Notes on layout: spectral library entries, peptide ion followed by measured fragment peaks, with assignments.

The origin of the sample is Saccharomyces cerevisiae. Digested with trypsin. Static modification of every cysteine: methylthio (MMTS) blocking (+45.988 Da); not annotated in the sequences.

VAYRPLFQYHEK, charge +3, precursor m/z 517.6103
(757.386,100.0%)  (527.296,99.9%)  (136.076,99.0%)[Imm-Y]  (249.161,89.4%)  (775.351,57.4%)
(628.343,56.2%)  (726.380,56.0%)[y11^2]  (244.166,53.9%)  (120.081,46.4%)[Imm-F]  (110.072,42.9%)[Imm-H]
(143.118,38.3%)[a2]  (233.166,37.2%)  (277.156,35.9%)  (690.860,33.6%)[y10^2]  (920.451,30.1%)
(129.103,27.5%)[y1-H2O]  (792.429,26.9%)  (147.113,22.9%)[y1]  (133.061,22.2%)  (922.424,21.6%)
(244.095,20.2%)  (739.375,19.7%)  (299.062,18.6%)  (555.724,16.7%)  (314.154,15.6%)
(264.151,14.1%)  (645.362,14.0%)  (281.051,12.8%)  (171.113,12.6%)[b2]  (1039.543,12.2%)
(261.161,12.2%)  (1110.438,12.0%)  (359.204,11.1%)  (130.087,11.0%)[y1-NH3]  (293.115,10.8%)
(149.045,10.5%)  (406.200,10.3%)  (175.120,9.8%)  (688.319,9.6%)  (101.071,9.5%)[Imm-Q]
(262.138,9.0%)  (413.217,9.0%)[y3]  (159.093,8.9%)  (576.276,8.6%)[y4]  (415.039,8.1%)
(276.156,8.1%)[y2]  (876.469,7.7%)  (300.140,7.3%)  (1061.548,7.3%)[y8]  (375.226,7.1%)
(644.363,6.9%)  (391.211,6.8%)[internal AYR]  (227.068,6.7%)  (584.319,6.7%)  (446.264,6.6%)
(258.148,6.4%)[y2-H2O]  (902.437,6.4%)  (342.179,6.3%)  (589.257,6.3%)  (102.055,6.3%)[Imm-E]
(133.087,6.2%)  (451.728,6.1%)  (226.157,6.1%)  (394.164,6.1%)  (201.070,6.1%)
(704.345,6.0%)[y5]  (700.422,6.0%)[b6]  (226.084,5.9%)  (430.245,5.9%)  (398.238,5.9%)
(653.327,5.9%)  (344.979,5.8%)  (207.113,5.6%)[y3^2]  (303.146,5.5%)  (574.807,5.5%)
(531.280,5.4%)[y8^2]  (1105.557,5.4%)  (588.801,5.4%)  (1176.600,5.3%)  (968.507,5.2%)
(717.875,5.1%)[y11-NH3^2]  (267.110,4.9%)  (155.083,4.8%)  (717.374,4.7%)[y11-H2O^2]  (610.337,4.7%)
(155.070,4.6%)  (679.258,4.6%)  (314.673,4.6%)  (617.803,4.5%)  (159.114,4.5%)
(662.330,4.5%)  (903.453,4.4%)  (364.132,4.4%)  (532.192,4.4%)  (213.088,4.4%)
(510.269,4.3%)  (539.288,4.3%)  (612.763,4.3%)  (500.743,4.3%)  (1012.548,4.2%)
Reliability: 0.99

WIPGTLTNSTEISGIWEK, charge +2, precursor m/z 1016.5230
(866.946,100.0%)[y16^2]  (272.177,58.8%)[a2]  (1364.676,39.4%)[y12]  (462.237,32.9%)[y3]  (159.092,29.1%)[Imm-W]
(136.076,26.7%)  (256.130,26.7%)[internal PGT]  (120.081,25.7%)  (719.375,23.7%)[y6]  (857.942,23.3%)[y16-H2O^2]
(1149.582,22.9%)[y10]  (1263.624,22.7%)[y11]  (1732.895,21.4%)[y16]  (129.103,21.1%)[y1-H2O]  (1062.549,16.0%)[y9]
(341.220,15.4%)  (1733.875,14.2%)  (255.151,14.0%)  (147.114,13.9%)[y1]  (832.465,12.4%)[y7]
(1271.659,11.7%)  (1014.516,11.7%)  (183.150,11.3%)[internal IP-CO]  (155.082,11.1%)[internal PG]  (452.253,11.0%)
(1477.754,10.6%)[y13]  (961.502,10.5%)[y8]  (130.066,10.5%)  (369.217,10.3%)[internal IPGT]  (258.145,10.1%)[y2-H2O]
(632.344,9.8%)[y5]  (276.157,9.3%)[y2]  (901.431,8.9%)  (300.172,8.3%)[b2]  (110.072,7.7%)
(323.209,7.7%)  (351.205,7.7%)  (1158.566,7.7%)  (238.120,7.5%)[internal PGT-H2O]  (200.144,7.3%)
(470.265,7.3%)[internal PGTLT]  (173.093,7.0%)  (101.071,6.9%)  (566.382,6.8%)  (858.923,6.4%)
(187.088,6.1%)  (301.189,6.1%)  (849.425,5.6%)  (325.189,5.4%)  (227.103,5.4%)
(130.086,5.3%)[y1-NH3]  (1635.828,5.1%)[y15]  (938.478,5.1%)  (342.132,4.9%)  (211.145,4.9%)[internal IP]
(584.310,4.7%)[internal PGTLTN]  (848.936,4.7%)  (1578.806,4.7%)[y14]  (316.131,4.7%)[internal WE]  (187.145,4.6%)[internal TL-CO]
(290.115,4.6%)  (549.271,4.6%)  (671.338,4.5%)  (283.146,4.3%)  (244.168,4.2%)
(228.136,4.0%)  (126.056,3.9%)  (549.810,3.9%)  (226.121,3.9%)  (201.124,3.8%)[internal IS]
(653.328,3.8%)  (1140.565,3.8%)  (1243.646,3.7%)  (1254.641,3.7%)  (1101.555,3.7%)
(141.103,3.7%)  (999.486,3.6%)  (240.136,3.5%)  (388.221,3.5%)  (997.514,3.5%)
(104.053,3.4%)  (1346.678,3.4%)  (1253.630,3.4%)  (636.312,3.4%)  (540.807,3.4%)
(215.140,3.4%)[internal TL]  (883.425,3.3%)  (923.470,3.3%)  (623.355,3.3%)  (923.983,3.2%)
(403.756,3.2%)  (217.083,3.2%)  (1123.539,3.2%)  (219.150,3.2%)  (654.309,3.1%)
(866.392,3.1%)  (434.243,3.1%)  (169.098,3.1%)  (132.082,3.1%)  (127.087,3.0%)[internal PG-CO]
Reliability: 0.99

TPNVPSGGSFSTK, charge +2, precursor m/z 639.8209
(187.145,100.0%)  (1067.509,62.5%)  (867.424,58.9%)[y9]  (129.103,46.8%)[y1-H2O]  (911.417,46.6%)
(1003.509,45.5%)  (558.326,37.2%)  (272.162,27.7%)  (215.139,26.3%)  (847.420,22.6%)
(110.072,22.4%)  (147.113,19.6%)[y1]  (686.423,16.1%)  (136.076,14.9%)  (159.114,14.9%)
(384.227,14.6%)[a4]  (564.978,13.6%)  (199.108,12.7%)[b2]  (313.153,11.5%)[b3]  (539.252,11.4%)
(709.358,11.2%)  (412.219,11.0%)[b4]  (130.087,10.6%)[y1-NH3]  (101.071,10.4%)  (212.104,10.3%)
(645.359,10.1%)  (824.390,8.5%)  (1159.619,8.5%)  (785.498,8.0%)  (366.181,7.7%)
(511.769,7.7%)  (122.082,7.6%)  (311.174,7.3%)  (251.152,7.1%)  (540.319,7.0%)
(1080.539,6.9%)[y11]  (171.114,6.8%)[a2]  (186.124,6.8%)  (770.376,6.5%)[y8]  (475.245,6.0%)[y10-NH3^2]
(946.497,5.9%)  (201.125,5.9%)  (760.390,5.8%)  (1214.669,5.7%)  (1010.496,5.7%)
(217.086,5.7%)  (348.169,5.6%)  (778.431,5.4%)  (343.237,5.2%)  (175.121,5.2%)
(721.897,5.1%)  (1049.471,4.9%)  (893.412,4.8%)  (305.183,4.8%)  (479.260,4.6%)
(157.098,4.6%)  (545.295,4.5%)  (223.155,4.4%)  (185.166,4.4%)  (663.347,4.4%)
(608.328,4.4%)  (849.399,4.3%)[y9-H2O]  (607.835,4.2%)  (394.213,4.2%)[b4-H2O]  (335.198,4.1%)[y3]
(226.121,4.0%)  (672.367,4.0%)  (434.219,4.0%)[y9^2]  (652.333,4.0%)  (187.111,3.9%)
(242.985,3.8%)  (683.336,3.5%)[y7]  (299.137,3.5%)  (213.161,3.3%)  (271.113,3.2%)
(107.916,3.1%)  (439.946,2.9%)
Reliability: 0.99

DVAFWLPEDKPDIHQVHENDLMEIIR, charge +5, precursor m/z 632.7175
(133.086,100.0%)  (187.109,32.2%)[a2]  (177.113,28.4%)  (810.080,20.3%)[y20^3]  (159.092,12.8%)[Imm-W]
(215.103,12.2%)[b2]  (120.081,11.7%)[Imm-F]  (375.204,11.5%)  (331.177,10.9%)  (239.150,10.0%)
(287.150,9.8%)  (155.071,9.2%)  (195.123,9.1%)  (283.177,8.9%)  (419.230,8.6%)
(272.177,7.4%)  (243.124,7.4%)  (111.045,7.4%)  (131.071,7.0%)  (734.901,7.0%)
(327.203,6.8%)  (979.997,6.4%)[y16^2]  (113.060,6.2%)  (199.096,6.0%)  (191.119,5.8%)
(371.230,5.6%)  (947.564,5.5%)  (175.097,5.4%)  (221.139,5.4%)  (137.060,5.1%)
(463.258,5.0%)  (847.768,4.9%)[y21^3]  (286.141,4.7%)[b3]  (334.155,4.0%)  (151.097,4.0%)
(661.372,3.9%)[y5]  (474.286,3.8%)  (405.194,3.7%)[internal AFW]  (635.331,3.4%)  (856.449,3.1%)
(530.336,2.9%)[y4]  (175.120,2.8%)[y1]  (129.103,2.7%)  (699.382,2.7%)  (169.098,2.7%)
(219.121,2.6%)  (507.281,2.6%)  (634.859,2.6%)  (470.228,2.6%)[internal PEDK]  (300.085,2.6%)
(828.381,2.6%)  (827.891,2.5%)  (227.104,2.5%)  (1214.602,2.5%)[y20^2]  (566.377,2.5%)
(104.053,2.4%)[Imm-M]  (342.132,2.4%)[internal PED]  (318.095,2.4%)  (415.255,2.4%)  (804.396,2.3%)
(873.962,2.2%)[y14^2]  (306.162,2.2%)  (110.072,2.2%)[Imm-H]  (142.087,2.1%)  (585.330,2.1%)
(806.418,2.0%)  (300.172,2.0%)  (130.066,2.0%)  (608.312,2.0%)  (157.087,2.0%)
(969.526,1.9%)  (117.092,1.9%)  (1269.628,1.8%)[y10]  (1132.573,1.8%)[y9]  (255.150,1.8%)
(1044.546,1.8%)  (201.124,1.7%)  (1101.560,1.7%)[y18^2]  (173.129,1.7%)  (774.458,1.7%)[y6]
(884.425,1.7%)  (127.087,1.7%)  (231.062,1.6%)  (1003.525,1.6%)[y8]  (401.289,1.6%)[y3]
(552.588,1.6%)  (205.099,1.6%)  (648.825,1.6%)  (690.364,1.6%)[internal PDIHQV]  (159.113,1.6%)
(857.436,1.6%)  (1096.465,1.6%)  (141.104,1.5%)  (971.495,1.5%)  (125.060,1.5%)
(795.394,1.5%)  (608.057,1.5%)  (229.119,1.5%)  (136.076,1.4%)  (203.067,1.4%)
Reliability: 0.99